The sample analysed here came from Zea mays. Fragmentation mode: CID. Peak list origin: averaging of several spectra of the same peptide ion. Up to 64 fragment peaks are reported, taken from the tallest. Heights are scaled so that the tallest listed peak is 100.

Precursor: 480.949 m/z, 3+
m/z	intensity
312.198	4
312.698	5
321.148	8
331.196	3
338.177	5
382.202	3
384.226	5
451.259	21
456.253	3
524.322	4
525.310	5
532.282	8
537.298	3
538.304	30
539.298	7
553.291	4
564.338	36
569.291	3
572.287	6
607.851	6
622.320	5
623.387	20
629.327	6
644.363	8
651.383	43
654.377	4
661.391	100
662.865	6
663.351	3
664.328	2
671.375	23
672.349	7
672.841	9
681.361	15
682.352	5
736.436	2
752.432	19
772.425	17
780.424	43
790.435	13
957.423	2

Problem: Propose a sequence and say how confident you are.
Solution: VQRPGIEPIIYR
Certainty: 99%

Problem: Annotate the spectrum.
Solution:
321.148: y2-NH3
331.196: y5^2
338.177: y2
382.202: b7-NH3^2
384.226: b3
451.259: y3
538.304: b5
564.338: y4
623.387: a6
644.363: y5-NH3
651.383: b6
661.391: y5
662.865: y11-NH3^2
671.375: y11^2
752.432: a7
772.425: y6-H2O
780.424: b7
790.435: y6

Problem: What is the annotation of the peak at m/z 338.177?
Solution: The signal at m/z 338.177 is annotated y2: the last 2 residues (YR), charge 1+.

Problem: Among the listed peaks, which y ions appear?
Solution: y2, y3, y4, y5, y6 and y11.